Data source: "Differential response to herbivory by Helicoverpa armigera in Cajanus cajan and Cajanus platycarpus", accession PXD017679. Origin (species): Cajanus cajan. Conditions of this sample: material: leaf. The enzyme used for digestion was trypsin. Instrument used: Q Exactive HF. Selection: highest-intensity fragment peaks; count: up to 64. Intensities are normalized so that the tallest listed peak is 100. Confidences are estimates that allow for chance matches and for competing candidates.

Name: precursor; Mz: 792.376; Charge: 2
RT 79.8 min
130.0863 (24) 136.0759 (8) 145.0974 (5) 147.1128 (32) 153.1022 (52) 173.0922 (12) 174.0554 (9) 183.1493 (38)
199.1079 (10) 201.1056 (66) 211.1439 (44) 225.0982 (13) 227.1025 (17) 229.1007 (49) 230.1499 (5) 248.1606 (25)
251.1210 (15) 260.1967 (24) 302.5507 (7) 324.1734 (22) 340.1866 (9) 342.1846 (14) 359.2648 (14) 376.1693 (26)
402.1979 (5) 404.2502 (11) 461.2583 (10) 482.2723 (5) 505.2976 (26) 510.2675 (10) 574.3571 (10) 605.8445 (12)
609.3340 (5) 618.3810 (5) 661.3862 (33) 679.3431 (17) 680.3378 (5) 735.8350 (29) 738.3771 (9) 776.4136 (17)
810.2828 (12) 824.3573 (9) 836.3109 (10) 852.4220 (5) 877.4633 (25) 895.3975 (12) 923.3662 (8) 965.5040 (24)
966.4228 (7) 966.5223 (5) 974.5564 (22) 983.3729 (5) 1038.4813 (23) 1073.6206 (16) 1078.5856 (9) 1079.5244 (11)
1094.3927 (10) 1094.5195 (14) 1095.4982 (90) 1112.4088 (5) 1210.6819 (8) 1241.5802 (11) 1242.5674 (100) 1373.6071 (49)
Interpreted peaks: nothing assigned
Putative peptide: unassigned